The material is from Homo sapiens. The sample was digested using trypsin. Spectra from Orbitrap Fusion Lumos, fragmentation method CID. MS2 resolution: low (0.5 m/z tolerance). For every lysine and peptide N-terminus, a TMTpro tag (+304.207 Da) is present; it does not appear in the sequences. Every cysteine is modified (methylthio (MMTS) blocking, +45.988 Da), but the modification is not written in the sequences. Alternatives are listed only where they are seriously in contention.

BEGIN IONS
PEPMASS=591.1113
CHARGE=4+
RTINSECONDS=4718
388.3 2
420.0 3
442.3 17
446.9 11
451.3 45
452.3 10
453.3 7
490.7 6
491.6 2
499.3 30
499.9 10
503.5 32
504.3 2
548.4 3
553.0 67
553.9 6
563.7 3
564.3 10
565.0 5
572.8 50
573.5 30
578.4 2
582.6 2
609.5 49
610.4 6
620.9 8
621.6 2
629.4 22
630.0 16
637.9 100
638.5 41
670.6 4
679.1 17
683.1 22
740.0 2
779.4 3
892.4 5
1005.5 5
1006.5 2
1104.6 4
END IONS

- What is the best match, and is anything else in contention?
  SEEELLVIFNKK
P(correct): 99%

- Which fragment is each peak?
  y2(2+) = 442.3; b5(2+) = 446.9; y1 = 451.3; y1 13C = 452.3; y3(2+) = 499.3; b6(2+) = 503.5; b7(2+) = 553.0; y4(2+) = 572.8; b8(2+) = 609.5; y5(2+) = 629.4; y6(2+) = 679.1; b9(2+) = 683.1; b10(2+) = 740.0; b4 = 779.4; b5 = 892.4; b6 = 1005.5; b6 13C = 1006.5; b7 = 1104.6

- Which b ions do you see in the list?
  b4, b5, b6, b7, b8, b9 and b10.